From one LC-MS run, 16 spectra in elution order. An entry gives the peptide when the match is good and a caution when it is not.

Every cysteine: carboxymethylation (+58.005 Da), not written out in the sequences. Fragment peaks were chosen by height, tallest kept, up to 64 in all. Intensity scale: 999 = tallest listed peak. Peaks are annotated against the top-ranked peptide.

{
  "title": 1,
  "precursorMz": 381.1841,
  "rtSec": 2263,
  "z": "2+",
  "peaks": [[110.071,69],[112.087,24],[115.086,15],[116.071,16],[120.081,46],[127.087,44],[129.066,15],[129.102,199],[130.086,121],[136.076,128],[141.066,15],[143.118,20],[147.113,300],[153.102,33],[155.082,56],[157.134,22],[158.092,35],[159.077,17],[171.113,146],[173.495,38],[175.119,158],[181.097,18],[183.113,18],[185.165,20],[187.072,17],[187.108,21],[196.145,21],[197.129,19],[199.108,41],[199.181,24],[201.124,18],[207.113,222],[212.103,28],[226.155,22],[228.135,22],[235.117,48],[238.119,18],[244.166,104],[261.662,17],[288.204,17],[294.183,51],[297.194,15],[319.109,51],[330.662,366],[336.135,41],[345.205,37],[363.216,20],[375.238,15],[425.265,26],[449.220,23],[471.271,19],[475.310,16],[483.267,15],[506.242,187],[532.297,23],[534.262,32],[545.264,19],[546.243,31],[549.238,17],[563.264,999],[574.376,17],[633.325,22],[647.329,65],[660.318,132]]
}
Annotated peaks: y1 +R 175.119, y2 +C 336.135, y3 +L 449.220, y4 +G 506.242, y5 +G 563.264, y6 +P 660.318, y6^2 330.662, b2 +TP 199.108, y1-NH3 158.092, y2-NH3 319.109, b2-H2O 181.097, b3-H2O 238.119, a2 171.113, a3 228.135, int(PG-CO) 127.087, int(PG) 155.082, int(PGG) 212.103, R-NH3 immonium 112.087
ID: TPGGLCR
ID confidence: very strong, 99%
Modified residues: only the fixed ones
Mass error: -0.2 ppm
Explained intensity: 53%
Protein: Inner nuclear membrane protein Man1 (LEMD3, Q9Y2U8)
Measured neutral mass: 760.354 Da

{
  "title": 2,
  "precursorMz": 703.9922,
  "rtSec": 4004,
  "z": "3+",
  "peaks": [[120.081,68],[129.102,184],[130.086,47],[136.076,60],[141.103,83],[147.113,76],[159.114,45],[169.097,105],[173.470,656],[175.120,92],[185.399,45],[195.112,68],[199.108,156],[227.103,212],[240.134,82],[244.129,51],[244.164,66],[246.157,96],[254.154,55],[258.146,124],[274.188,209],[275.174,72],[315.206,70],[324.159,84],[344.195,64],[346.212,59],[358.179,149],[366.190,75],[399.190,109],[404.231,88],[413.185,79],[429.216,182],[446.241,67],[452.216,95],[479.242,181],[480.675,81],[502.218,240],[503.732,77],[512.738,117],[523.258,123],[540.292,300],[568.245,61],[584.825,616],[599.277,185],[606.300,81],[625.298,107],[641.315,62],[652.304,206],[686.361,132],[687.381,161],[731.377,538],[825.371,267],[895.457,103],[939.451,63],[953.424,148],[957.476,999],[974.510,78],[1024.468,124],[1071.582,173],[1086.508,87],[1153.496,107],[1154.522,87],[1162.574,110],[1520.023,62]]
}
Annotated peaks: y1 +K 147.113, y3 +AW 404.231, y6 +PTE 731.377, y6^2 366.190, y8 +PE 957.476, y8^2 479.242, y9 +E 1086.508, b2 +KE 258.146, b4 +DE 502.218, b5 +P 599.277, b7 +PE 825.371, b7^2 413.185, b8 +Q 953.424, b9 +A 1024.468, b9^2 512.738, b10 +E 1153.496, y1-H2O 129.102, y1-NH3 130.086, y8-H2O 939.451, b2-H2O 240.134, b9-H2O^2 503.732, b10-H2O^2 568.245, int(EPP) 324.159, int(PTEA) 399.190, int(PPEQ) 452.216, int(PPEQA) 523.258
ID: KEDEPPEQAEPEPTEAWK
ID confidence: very strong, 99%
Modified residues: none
Mass error: +0.4 ppm
Explained intensity: 46%
Protein: Protein 4.1 (EPB41, P11171)
Measured neutral mass: 2108.955 Da

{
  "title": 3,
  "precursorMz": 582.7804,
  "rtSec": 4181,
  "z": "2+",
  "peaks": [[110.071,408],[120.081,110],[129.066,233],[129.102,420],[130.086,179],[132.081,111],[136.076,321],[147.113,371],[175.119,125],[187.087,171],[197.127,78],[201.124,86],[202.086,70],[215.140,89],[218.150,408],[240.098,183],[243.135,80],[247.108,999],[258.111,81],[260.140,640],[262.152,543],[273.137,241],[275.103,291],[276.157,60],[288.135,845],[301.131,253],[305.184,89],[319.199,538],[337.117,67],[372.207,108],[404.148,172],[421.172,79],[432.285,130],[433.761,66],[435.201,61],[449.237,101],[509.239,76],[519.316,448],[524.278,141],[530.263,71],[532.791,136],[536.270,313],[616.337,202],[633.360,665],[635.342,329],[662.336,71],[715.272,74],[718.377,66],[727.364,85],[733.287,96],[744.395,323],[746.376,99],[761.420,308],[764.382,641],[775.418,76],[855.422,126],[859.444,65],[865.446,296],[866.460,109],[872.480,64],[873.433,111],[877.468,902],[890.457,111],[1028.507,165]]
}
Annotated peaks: y1 +K 147.113, y2 +A 218.150, y3 +T 319.199, y4 +L 432.285, y5 +S 519.316, y6 +N 633.360, y7 +Q 761.420, y8 +E 890.457, b2 +(pyro)-QY 275.103, b3 +E 404.148, b6 +QNS 733.287, y1-H2O 129.102, y1-NH3 130.086, y2-NH3 201.124, y6-NH3 616.337, y7-NH3 744.395, y7-H2O^2 372.207, y8-NH3 873.433, b6-H2O 715.272, a2 247.108, int(YEQ) 421.172, Y immonium 136.076
ID: (pyro)-QYEQNSLTAK
ID confidence: very strong, 99%
Modified residues: cyclisation to pyroglutamate on the N-terminus
Mass error: +0.3 ppm
Explained intensity: 43%
Protein: Rho GTPase-activating protein 29 (ARHGAP29, Q52LW3)
Measured neutral mass: 1163.546 Da

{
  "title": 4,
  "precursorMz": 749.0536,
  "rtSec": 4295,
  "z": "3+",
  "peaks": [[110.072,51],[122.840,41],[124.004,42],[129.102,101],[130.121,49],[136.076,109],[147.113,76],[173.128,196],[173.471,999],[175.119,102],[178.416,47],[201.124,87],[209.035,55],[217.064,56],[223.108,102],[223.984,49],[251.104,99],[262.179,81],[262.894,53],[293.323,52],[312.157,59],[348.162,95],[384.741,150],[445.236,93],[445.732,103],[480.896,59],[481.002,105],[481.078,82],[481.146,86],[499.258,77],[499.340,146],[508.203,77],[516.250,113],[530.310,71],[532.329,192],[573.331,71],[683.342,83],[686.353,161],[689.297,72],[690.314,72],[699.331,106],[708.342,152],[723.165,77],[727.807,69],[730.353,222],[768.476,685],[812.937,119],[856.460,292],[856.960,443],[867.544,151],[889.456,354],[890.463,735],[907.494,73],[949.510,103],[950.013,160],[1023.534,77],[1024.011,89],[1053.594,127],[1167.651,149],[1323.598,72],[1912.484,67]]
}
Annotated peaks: y1 +R 175.119, y4 +PVK 499.340, y7 +PAT 768.476, y7^2 384.741, y8 +V 867.544, y11 +NGE 1167.651, y16^2 812.937, y17^2 +S 856.460, y19^2 +SV 949.510, b2 +SL 201.124, b3 +M(ox) 348.162, b5-H2O 516.250, a2 173.128, y17^2+i 856.960, y19^2+i 950.013
ID: SLM(ox)SVSGAETVNGEVPATPVKR
ID confidence: strong, 90%
Modified residues: oxidation on M3
Mass error: -1.3 ppm
Explained intensity: 34%
Protein: RELT-like protein 1 (RELL1, Q8IUW5)
Measured neutral mass: 2244.139 Da

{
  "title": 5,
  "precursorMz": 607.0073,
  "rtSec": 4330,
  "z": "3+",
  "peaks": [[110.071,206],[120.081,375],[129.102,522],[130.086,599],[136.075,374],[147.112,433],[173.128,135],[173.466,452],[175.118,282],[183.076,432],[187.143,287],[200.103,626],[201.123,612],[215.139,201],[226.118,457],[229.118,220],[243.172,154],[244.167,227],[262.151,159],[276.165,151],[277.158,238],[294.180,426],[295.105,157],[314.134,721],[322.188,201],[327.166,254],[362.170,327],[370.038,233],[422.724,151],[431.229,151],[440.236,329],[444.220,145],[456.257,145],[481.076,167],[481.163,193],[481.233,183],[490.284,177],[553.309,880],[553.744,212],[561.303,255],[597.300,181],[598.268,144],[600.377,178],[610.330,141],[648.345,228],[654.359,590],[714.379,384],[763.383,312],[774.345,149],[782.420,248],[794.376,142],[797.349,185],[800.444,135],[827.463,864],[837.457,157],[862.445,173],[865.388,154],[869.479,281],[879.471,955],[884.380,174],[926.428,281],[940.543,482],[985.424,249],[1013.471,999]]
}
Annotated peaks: y1 +R 175.118, y4 +PSP 456.257, y5 +P 553.309, y5^2 277.158, y6 +T 654.359, y7 +Q 782.420, y8 +P 879.471, y8^2 440.236, b8 714.379, b9 +L 827.463, b10 +L 940.543, y8-NH3 862.445, y8-H2O^2 431.229, y17-NH3^2 837.457, int(PQT) 327.166
ID: KSVAAEGALLPQTPPSPR
ID confidence: strong, 90%
Modified residues: none
Mass error: +0.1 ppm
Explained intensity: 30%
Protein: Ras-specific guanine nucleotide-releasing factor RalGPS2 (RALGPS2, Q86X27)
Measured neutral mass: 1818.000 Da

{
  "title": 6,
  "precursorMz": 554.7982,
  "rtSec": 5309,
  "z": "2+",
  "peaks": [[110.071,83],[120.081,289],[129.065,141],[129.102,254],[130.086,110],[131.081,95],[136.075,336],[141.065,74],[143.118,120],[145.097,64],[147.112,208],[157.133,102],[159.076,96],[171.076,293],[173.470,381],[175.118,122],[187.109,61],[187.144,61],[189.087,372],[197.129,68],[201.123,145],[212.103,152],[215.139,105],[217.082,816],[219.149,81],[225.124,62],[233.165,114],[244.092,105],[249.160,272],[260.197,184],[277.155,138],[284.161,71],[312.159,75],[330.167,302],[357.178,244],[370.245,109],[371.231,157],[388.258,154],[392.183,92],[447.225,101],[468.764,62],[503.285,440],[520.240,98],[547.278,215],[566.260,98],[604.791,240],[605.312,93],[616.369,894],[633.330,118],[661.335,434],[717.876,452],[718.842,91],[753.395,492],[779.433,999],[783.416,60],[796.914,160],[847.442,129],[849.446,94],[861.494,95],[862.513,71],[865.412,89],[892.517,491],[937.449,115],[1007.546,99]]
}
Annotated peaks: y1 +K 147.112, y2 +L 260.197, y3 +Q 388.258, y4 +D 503.285, y5 +I 616.369, y6 +Y 779.433, y7 +L 892.517, y8 +D 1007.546, b2 +TD 217.082, b3 +L 330.167, y1-H2O 129.102, y1-NH3 130.086, y3-H2O 370.245, y3-NH3 371.231, b3-H2O 312.159, a2 189.087, int(DQ) 244.092, int(LY-CO) 249.160, int(LY) 277.155, int(IDQ) 357.178, int(DLY) 392.183, int(YIDQ) 520.240, Y immonium 136.075
ID: TDLYIDQLK
ID confidence: very strong, 99%
Modified residues: none
Mass error: +0.6 ppm
Explained intensity: 54%
Protein: Rho GTPase-activating protein 31 (ARHGAP31, Q2M1Z3)
Measured neutral mass: 1107.582 Da

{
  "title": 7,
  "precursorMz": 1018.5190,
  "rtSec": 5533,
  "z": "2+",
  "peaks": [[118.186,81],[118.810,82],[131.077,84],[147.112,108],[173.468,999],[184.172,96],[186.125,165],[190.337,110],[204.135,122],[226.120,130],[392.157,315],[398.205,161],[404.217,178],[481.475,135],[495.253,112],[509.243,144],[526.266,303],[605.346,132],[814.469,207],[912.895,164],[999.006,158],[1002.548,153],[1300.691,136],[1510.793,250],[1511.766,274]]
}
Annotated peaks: y1 +K 147.112, y2 +G 204.135, y4 +AE 404.217, y8 814.469, y10 +TS 1002.548, y15 1510.793, b5 398.205, b6 +Q 526.266, y2-H2O 186.125, b6-NH3 509.243
ID: GPSGVQPNPAETSPISLAEGK
ID confidence: strong, 90%
Modified residues: none
Mass error: +0.6 ppm
Explained intensity: 37%
Protein: Rho GTPase-activating protein 31 (ARHGAP31, Q2M1Z3)
Measured neutral mass: 2035.023 Da

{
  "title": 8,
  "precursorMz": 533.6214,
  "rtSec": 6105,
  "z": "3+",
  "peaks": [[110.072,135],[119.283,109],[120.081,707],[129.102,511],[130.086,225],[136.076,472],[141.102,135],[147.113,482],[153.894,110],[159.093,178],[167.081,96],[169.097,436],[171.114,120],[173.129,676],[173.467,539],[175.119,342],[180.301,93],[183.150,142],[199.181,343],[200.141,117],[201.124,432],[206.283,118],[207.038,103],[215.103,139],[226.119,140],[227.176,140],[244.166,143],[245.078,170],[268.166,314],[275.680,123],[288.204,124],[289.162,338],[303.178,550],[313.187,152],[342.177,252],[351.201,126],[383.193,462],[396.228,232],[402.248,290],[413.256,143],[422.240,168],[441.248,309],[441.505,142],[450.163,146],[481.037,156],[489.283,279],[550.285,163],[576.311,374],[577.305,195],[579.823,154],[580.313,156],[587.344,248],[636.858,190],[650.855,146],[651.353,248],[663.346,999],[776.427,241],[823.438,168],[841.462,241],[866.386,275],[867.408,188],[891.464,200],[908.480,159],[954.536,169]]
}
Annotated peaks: y1 +R 175.119, y3 +GG 289.162, y4 +L 402.248, y5 +S 489.283, y6 +S 576.311, y7 +S 663.346, y8 +I 776.427, y9 +D 891.464, b4 342.177, b5 +V 441.248, b9 823.438, a5 413.256, int(VPA) 268.166, int(PAVD) 383.193, int(QVPA) 396.228
ID: GGVQVPAVDISSSLGGR
ID confidence: very strong, 99%
Modified residues: none
Mass error: -0.0 ppm
Explained intensity: 31%
Protein: Neuroblast differentiation-associated protein AHNAK (AHNAK, Q09666)
Measured neutral mass: 1597.842 Da

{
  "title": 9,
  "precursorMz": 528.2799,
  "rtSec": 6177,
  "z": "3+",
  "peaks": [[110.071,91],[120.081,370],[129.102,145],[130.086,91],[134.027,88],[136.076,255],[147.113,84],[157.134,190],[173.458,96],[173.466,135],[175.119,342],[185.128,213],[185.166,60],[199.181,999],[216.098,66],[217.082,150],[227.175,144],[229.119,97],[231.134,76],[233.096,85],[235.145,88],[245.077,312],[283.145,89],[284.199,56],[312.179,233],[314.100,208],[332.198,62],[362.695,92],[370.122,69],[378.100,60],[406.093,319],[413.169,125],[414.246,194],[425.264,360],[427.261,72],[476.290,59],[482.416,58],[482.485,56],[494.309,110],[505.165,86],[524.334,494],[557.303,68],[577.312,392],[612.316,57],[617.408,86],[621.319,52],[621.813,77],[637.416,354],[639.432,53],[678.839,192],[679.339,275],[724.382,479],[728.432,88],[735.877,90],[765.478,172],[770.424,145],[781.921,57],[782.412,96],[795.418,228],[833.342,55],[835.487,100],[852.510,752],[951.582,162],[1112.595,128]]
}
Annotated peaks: y1 +R 175.119, y2 +H 312.179, y3 +L 425.264, y4 +V 524.334, y5 +I 637.416, y6 +Q 765.478, y7 +S 852.510, y8 +V 951.582, y8^2 476.290, y9 +C 1112.595, y10^2 +E 621.319, y11^2 +D 678.839, b2 +LI 227.175, y7-NH3 835.487, y10-H2O^2 612.316, a2 199.181, int(SQ) 216.098, int(DE-CO) 217.082, int(ID) 229.119, int(DE) 245.077, int(DEC) 406.093, int(DECV) 505.165, H immonium 110.071, y11^2+i 679.339
ID: LIDECVSQIVLHR
ID confidence: very strong, 99%
Modified residues: only the fixed ones
Mass error: -0.4 ppm
Explained intensity: 54%
Protein: Protein diaphanous homolog 3 (DIAPH3, Q9NSV4)
Measured neutral mass: 1581.818 Da

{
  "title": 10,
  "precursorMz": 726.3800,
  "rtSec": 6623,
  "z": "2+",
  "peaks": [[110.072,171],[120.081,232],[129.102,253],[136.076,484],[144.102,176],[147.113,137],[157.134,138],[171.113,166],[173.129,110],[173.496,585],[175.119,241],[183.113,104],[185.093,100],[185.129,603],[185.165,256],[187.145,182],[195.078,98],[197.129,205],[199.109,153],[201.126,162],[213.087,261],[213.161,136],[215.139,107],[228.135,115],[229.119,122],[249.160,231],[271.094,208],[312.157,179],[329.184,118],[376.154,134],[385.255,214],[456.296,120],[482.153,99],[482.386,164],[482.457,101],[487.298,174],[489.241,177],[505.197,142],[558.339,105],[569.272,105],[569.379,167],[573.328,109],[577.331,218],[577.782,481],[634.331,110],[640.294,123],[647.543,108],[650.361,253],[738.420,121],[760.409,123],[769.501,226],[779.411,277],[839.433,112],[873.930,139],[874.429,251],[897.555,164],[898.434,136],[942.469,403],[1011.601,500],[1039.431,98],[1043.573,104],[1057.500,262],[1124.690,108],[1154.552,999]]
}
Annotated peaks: y1 +R 175.119, y4 +LAQ 487.298, y5 +Y 650.361, y6 +E 779.411, y7 +Y 942.469, y8 +D 1057.500, y9 +P 1154.552, y9^2 577.782, y10^2 +L 634.331, b2 +LA 185.129, y9-NH3^2 569.272, a2 157.134, int(PDY) 376.154, int(PDYE) 505.197, Y immonium 136.076
ID: LALPDYEYLAQR
ID confidence: very strong, 99%
Modified residues: none
Mass error: -0.1 ppm
Explained intensity: 37%
Protein: Centriolar satellite-associated tubulin polyglutamylase complex regulator 1 (CSTPP1, Q9H6J7)
Measured neutral mass: 1450.745 Da

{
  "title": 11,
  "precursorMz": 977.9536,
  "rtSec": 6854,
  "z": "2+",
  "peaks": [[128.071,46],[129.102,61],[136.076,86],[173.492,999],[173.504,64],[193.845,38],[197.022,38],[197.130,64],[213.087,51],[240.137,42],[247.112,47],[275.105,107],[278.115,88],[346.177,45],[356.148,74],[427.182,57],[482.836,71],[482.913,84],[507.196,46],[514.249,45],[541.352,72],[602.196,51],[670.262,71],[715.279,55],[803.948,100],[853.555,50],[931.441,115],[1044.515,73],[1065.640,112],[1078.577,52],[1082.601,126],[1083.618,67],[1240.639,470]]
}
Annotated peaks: y8 1044.515, y10 +PV 1240.639, b2 +LC 275.105, b5 +YNY 715.279, y3-NH3 346.177, y8-NH3^2 514.249, a2 247.112, int(CYNY) 602.196, Y immonium 136.076
ID: LCYNYPVIQNYYTSR
ID confidence: strong, 90%
Modified residues: only the fixed ones
Mass error: -0.2 ppm
Explained intensity: 27%
Protein: Protein ELYS (AHCTF1, Q8WYP5)
Measured neutral mass: 1953.893 Da

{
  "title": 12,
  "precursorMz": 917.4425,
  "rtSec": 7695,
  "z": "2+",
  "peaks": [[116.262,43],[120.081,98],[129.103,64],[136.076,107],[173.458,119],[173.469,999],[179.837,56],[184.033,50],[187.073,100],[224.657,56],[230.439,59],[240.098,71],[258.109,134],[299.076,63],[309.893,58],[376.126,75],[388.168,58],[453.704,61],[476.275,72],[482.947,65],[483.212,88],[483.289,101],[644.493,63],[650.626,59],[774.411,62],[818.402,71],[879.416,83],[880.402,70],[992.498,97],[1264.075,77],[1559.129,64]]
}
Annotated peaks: y4 476.275, y7 +ECL 879.416, y8 +I 992.498, b2 +EG 187.073, b3 +A 258.109, y1-H2O 129.103, b3-H2O 240.098
ID: EGALGEADVIECLSLEK
ID confidence: strong, 90%
Modified residues: only the fixed ones
Mass error: -0.5 ppm
Explained intensity: 19%
Protein: ADP-ribosylation factor-like protein 13B (ARL13B, Q3SXY8)
Measured neutral mass: 1832.870 Da

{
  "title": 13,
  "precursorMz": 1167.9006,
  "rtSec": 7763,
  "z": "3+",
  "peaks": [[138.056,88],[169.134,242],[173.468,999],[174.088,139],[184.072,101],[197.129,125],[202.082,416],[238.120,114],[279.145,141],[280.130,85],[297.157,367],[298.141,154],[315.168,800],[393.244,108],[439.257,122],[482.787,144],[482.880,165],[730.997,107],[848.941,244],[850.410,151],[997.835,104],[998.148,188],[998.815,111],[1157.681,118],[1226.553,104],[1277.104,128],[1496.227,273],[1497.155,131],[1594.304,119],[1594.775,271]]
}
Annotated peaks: y7 850.410, y15^2 848.941, y21^2 1226.553, y22^2 +T 1277.104, y26^2 1496.227, y28^2 +PV 1594.304, b2 +NS 202.082, b3 +L 315.168, b2-H2O 184.072, b3-H2O 297.157, b3-NH3 298.141, a2 174.088, int(PV-CO) 169.134, int(PV) 197.129, int(PVLE) 439.257
ID: NSLPVPVLETYNTCDTPPPLNNLTPYRDDGK
ID confidence: weak, 60%
Measured neutral mass: 3500.680 Da

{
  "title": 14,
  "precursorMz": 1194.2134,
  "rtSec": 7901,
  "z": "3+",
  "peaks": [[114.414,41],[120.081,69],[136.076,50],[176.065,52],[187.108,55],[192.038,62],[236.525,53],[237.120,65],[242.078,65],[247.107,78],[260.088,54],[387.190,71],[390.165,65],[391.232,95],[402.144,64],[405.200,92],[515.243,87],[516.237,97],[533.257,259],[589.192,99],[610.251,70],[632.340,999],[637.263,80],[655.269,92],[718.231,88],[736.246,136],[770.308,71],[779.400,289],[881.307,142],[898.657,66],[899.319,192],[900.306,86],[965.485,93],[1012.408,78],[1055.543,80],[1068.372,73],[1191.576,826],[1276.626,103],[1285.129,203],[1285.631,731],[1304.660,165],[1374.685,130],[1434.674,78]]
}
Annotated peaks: y3 +PFK 391.232, y6 +PGS 632.340, y13 1374.685, y24^2 1285.129, b3 +DGS 260.088, b7 736.246, b8 +Y 899.319, b9 +I 1012.408, y24-NH3^2 1276.626, b3-H2O 242.078, b6-H2O 589.192, b7-H2O 718.231, b8-H2O 881.307, int(PYE) 390.165, F immonium 120.081, Y immonium 136.076
ID: DGSCSVEYIPYEAGTYSLNVTYGGHQVPGSPFK
ID confidence: weak, 60%
Measured neutral mass: 3579.618 Da

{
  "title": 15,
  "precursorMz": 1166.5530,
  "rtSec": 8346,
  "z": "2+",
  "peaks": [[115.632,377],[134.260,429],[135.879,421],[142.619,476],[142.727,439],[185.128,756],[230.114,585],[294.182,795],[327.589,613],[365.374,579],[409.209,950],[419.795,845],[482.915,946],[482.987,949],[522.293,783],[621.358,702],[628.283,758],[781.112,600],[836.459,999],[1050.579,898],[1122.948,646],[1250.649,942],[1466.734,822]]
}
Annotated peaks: y2 +FK 294.182, y3 +D 409.209, y4 +L 522.293, y5 +V 621.358, y7 +TN 836.459, y9 +TL 1050.579, y11 +AE 1250.649, y13 +SE 1466.734, b2 +AL 185.128, b6-H2O 628.283, int(TQ) 230.114
ID: ALTQACGYSEAETLTNVLDFK
ID confidence: strong, 90%
Modified residues: only the fixed ones
Mass error: -1.1 ppm
Explained intensity: 55%
Protein: Disco-interacting protein 2 homolog A (DIP2A, Q14689)
Measured neutral mass: 2331.091 Da

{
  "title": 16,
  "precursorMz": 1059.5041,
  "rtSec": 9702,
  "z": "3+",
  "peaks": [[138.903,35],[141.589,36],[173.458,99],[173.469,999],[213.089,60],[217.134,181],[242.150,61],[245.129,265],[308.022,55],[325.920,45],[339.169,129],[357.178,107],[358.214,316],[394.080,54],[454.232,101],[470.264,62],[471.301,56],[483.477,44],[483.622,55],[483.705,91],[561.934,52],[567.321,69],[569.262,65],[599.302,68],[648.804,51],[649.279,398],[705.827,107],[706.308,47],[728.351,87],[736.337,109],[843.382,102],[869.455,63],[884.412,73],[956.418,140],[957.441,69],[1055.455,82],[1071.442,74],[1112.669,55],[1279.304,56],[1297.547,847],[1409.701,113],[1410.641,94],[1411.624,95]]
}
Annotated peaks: y6 736.337, y8 +GY 956.418, y9 +D 1071.442, y11 +PE 1297.547, y11^2 649.279, y12 +L 1410.641, y12^2 705.827, y15^2 +PFL 884.412, b3 +EVQ 357.178, b4 +L 470.264, b5 +E 599.302, b6 +E 728.351, b7 +D 843.382, b9 +PD 1055.455, b12 +LQL 1409.701, b3-H2O 339.169, int(DP) 213.089, int(PF-CO) 217.134, int(QL) 242.150, int(PF) 245.129, int(LPF) 358.214, int(PDLQ) 454.232, int(LPFL) 471.301, int(PDLQL) 567.321
ID: EVQLEEDPDLQLPFLLPEDGYSCDVVR
ID confidence: strong, 90%
Modified residues: only the fixed ones
Mass error: -0.1 ppm
Explained intensity: 64%
Protein: Afadin (AFDN, P55196)
Measured neutral mass: 3175.490 Da

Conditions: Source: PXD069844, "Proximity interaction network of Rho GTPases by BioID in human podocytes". Sample origin: Homo sapiens. The sample: material: immortalized podocytes, streptavidin pulldown; treatment: BioID bait Rac1; genotype: nucleotide-free mutant. Protein digestion was performed with trypsin. MS/MS acquired on Orbitrap Fusion.